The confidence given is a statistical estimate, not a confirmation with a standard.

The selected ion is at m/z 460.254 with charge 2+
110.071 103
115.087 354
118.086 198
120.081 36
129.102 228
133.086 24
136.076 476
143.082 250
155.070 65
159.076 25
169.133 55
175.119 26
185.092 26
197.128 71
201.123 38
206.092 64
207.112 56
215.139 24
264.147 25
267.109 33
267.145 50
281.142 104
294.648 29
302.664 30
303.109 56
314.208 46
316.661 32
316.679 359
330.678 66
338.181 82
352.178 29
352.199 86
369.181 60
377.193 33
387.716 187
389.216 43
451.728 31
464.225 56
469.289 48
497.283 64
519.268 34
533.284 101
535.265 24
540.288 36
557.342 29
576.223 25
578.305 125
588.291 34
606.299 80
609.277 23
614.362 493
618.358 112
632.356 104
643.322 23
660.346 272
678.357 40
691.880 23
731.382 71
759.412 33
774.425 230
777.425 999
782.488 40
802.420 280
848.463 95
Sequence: AAYGRSPVV [99%]
Chemical formula: C41H66N12O12; Theoretical neutral mass: 918.4923 Da; Explained intensity: 59%; Backbone bonds with an ion: 8 of 8; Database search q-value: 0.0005; Protein: Transducin-like enhancer protein 4 (TLE4, Q04727); Residues: 414-422; Taxon: Homo sapiens; Measured neutral mass: 918.493 Da; Residues the ladder does not order: none
Interpreted peaks:
110.071 103 ?
115.087 354 a2
118.086 198 y1
120.081 36 ?
129.102 228 ?
133.086 24 ?
136.076 476 Y immonium
143.082 250 b2
155.070 65 ?
159.076 25 ?
169.133 55 internal PV-CO
175.119 26 ?
185.092 26 internal SP
197.128 71 internal PV
201.123 38 ?
206.092 64 ?
207.112 56 ?
215.139 24 ?
264.147 25 ?
267.109 33 ?
267.145 50 ?
281.142 104 ?
294.648 29 b6-H2O++
302.664 30 ?
303.109 56 ?
314.208 46 y3
316.661 32 ?
316.679 359 ?
330.678 66 ?
338.181 82 ?
352.178 29 b7++
352.199 86 ?
369.181 60 ?
377.193 33 internal YGR
387.716 187 ?
389.216 43 y7++
451.728 31 ?
464.225 56 internal YGRS
469.289 48 ?
497.283 64 ?
519.268 34 b5
533.284 101 ?
535.265 24 ?
540.288 36 ?
557.342 29 y5
576.223 25 ?
578.305 125 a6
588.291 34 b6-H2O
606.299 80 b6
609.277 23 ?
614.362 493 y6
618.358 112 ?
632.356 104 ?
643.322 23 ?
660.346 272 ?
678.357 40 ?
691.880 23 ?
731.382 71 ?
759.412 33 y7-H2O
774.425 230 a8
777.425 999 y7
782.488 40 ?
802.420 280 b8
848.463 95 y8

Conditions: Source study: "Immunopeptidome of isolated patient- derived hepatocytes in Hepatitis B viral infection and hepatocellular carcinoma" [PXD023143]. Organism: Homo sapiens. Recorded for this sample: extract: HLA-I bound peptides (immunoprecipitation). The peptides were not produced by a protease digestion step. Mass spectrometer: Orbitrap Fusion Lumos. Fragmentation method: HCD.